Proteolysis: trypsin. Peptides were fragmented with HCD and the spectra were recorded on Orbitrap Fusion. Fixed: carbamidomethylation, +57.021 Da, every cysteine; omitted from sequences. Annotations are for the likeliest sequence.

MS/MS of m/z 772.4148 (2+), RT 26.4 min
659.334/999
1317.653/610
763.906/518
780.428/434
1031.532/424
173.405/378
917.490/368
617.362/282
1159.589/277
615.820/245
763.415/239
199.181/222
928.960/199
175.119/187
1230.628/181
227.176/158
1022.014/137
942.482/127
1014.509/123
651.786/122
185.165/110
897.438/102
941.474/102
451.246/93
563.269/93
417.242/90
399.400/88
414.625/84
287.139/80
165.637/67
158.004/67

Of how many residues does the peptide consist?
The peptide has 13 residues.

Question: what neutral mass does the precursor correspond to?
M = (m/z − 1.00728) × 2 = 1542.815 Da.

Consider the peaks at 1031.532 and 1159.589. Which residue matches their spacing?
A gap of 128.057 fits glutamine (Q), residue mass 128.059.

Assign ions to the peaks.
659.334 = y11++ | 1317.653 = y11 | 763.906 = prec-NH3++ | 780.428 = y6 | 1031.532 = y8 | 917.490 = y7 | 617.362 = y5 | 1159.589 = y9 | 615.820 = y10++ | 763.415 = prec-H2O++ | 199.181 = a2 | 175.119 = y1 | 1230.628 = y10 | 227.176 = b2 | 1014.509 = b9 | 417.242 = y3 | 287.139 = y2-NH3

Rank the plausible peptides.
LISAQNHYSILER
Probability correct: 99%

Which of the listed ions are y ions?
y1, y3, y5, y6, y7, y8, y9, y10 and y11.